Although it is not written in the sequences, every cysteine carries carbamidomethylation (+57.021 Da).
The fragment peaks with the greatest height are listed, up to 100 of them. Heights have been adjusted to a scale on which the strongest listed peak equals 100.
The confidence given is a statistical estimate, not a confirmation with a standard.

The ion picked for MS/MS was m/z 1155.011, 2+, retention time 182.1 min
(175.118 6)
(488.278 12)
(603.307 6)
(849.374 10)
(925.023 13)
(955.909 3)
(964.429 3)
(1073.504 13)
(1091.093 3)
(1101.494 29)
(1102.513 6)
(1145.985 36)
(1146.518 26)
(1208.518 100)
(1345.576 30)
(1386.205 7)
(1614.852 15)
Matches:
* EIGVYCELHPFDMDDEAIR [90%]
Modified residues: only the fixed ones; Calculated mass: 2308.0140 Da; Bonds covered: 7 of 18; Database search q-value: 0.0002; From protein: GMP synthase [glutamine-hydrolyzing] (guaA, Q88P21); Precursor neutral mass: 2308.007 Da; Order not fixed by the main ion series: E1-V4, Y5-L8, P10-D12, M13-D14, E16-I18
Marked peaks: y1 (175.118) | y4 (488.278) | y5 (603.307) | y7 (849.374) | y15^2+ (955.909) | b8 (964.429) | a9 (1073.504) | b9 (1101.494) | precursor-18^2+ (1145.985) | y10 (1208.518) | y11 (1345.576)

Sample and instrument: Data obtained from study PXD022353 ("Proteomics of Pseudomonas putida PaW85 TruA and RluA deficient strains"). Source organism: Pseudomonas putida KT2440. Conditions of this sample: strain: PaW85 (KT2440 isogenic); material: whole cells; genotype: wild type; medium: M9 glucose + casamino acids; time: mid-log phase. Protease used: trypsin. Spectrometer: LTQ Orbitrap XL.